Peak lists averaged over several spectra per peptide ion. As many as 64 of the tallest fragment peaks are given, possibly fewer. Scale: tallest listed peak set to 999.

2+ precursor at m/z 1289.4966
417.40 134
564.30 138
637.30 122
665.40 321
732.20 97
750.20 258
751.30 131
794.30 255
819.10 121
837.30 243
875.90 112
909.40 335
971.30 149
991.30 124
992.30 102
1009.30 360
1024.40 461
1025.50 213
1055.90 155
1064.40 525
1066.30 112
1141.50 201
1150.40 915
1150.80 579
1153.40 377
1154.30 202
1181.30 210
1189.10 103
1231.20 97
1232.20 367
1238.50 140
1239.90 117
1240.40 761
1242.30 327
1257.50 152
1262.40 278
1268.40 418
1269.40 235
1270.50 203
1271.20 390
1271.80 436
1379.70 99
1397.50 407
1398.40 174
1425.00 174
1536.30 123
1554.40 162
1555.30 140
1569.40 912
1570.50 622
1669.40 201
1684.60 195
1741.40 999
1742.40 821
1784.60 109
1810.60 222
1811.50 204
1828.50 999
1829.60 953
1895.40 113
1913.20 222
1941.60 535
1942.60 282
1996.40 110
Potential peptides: {"DYGDGELSGDGDEDEDDETFELR": "99%"}
Chemical formula: C104H148N26O51 | Theoretical neutral mass: 2576.9787 Da | Backbone bonds with an ion: 17 of 22 | Taxon: Rattus norvegicus | Residues whose order the peaks leave open: G3-D4, G5-E6, F20-R23
Identified fragments: 1741.40 y15 | 1828.50 y16 | 1829.60 y16 13C | 1150.40 y21²⁺ | 1569.40 y13 | 1742.40 y15 13C | 1570.50 y13 13C | 1941.60 y17 | 1064.40 y19²⁺ | 1024.40 y8 | 1268.40 y10 | 1397.50 y11 | 1153.40 y9 | 1232.20 y22²⁺ | 1009.30 b10 | 909.40 y7 | 665.40 y5 | 1942.60 y17 13C | 750.20 b7 | 794.30 y6 | 837.30 b8 | 1269.40 y10 13C | 1810.60 y16-H2O | 1025.50 y8 13C | 1181.30 b12 | 1811.50 y16-H2O 13C | 1154.30 y9 13C | 1141.50 y21-H2O²⁺ | 1669.40 b16 | 1684.60 y14 | 1398.40 y11 13C | 1554.40 b15 | 971.30 y17²⁺ | 1555.30 b15 13C | 564.30 y4 | 751.30 b7 13C | 991.30 b10-H2O | 637.30 b6 | 819.10 b8-H2O | 1066.30 b11 | 1784.60 b17 | 732.20 b7-H2O

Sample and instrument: Sample organism: Rattus norvegicus. Precursors were fragmented using CID. Fragment tolerance: 0.5 m/z.